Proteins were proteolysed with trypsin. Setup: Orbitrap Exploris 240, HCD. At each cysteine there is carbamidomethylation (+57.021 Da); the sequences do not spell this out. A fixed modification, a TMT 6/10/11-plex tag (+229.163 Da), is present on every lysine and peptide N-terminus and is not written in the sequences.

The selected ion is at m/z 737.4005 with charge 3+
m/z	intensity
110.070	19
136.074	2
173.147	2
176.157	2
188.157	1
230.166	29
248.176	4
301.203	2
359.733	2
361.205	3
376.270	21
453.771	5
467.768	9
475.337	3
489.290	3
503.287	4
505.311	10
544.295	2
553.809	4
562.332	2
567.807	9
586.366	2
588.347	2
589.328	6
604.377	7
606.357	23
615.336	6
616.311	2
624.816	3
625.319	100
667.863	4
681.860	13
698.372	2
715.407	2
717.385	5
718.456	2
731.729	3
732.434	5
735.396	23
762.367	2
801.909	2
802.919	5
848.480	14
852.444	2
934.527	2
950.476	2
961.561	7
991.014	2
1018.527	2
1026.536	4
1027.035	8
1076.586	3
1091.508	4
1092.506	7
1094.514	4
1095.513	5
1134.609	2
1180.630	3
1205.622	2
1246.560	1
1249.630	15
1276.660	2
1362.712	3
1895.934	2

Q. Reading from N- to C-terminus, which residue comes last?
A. K = lysine.

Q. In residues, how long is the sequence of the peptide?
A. Residue count: 13.

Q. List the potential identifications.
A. MKSEAEDILETEK (confidence 0.99)

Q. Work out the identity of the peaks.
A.
- intact tag, 230.17
- b2^2, 359.73
- b1, 361.21
- y1, 376.27
- b4^2, 467.77
- b5^2, 503.29
- y2, 505.31
- b6^2, 567.81
- y3-H2O, 588.35
- y3-NH3, 589.33
- y3, 606.36
- b7-H2O^2, 616.31
- b7^2, 625.32
- b8^2, 681.86
- y4-H2O, 717.39
- b2, 718.46
- precursor-NH3^3, 731.73
- y4, 735.40
- b10^2, 802.92
- y5, 848.48
- b4, 934.53
- y6, 961.56
- y7, 1076.59
- b6, 1134.61
- y8, 1205.62
- b7, 1249.63
- y9, 1276.66
- b8, 1362.71

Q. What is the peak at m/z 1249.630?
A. The peak at m/z 1249.630 belongs to b7, i.e. the first 7 residues (MKSEAED), charge 1+.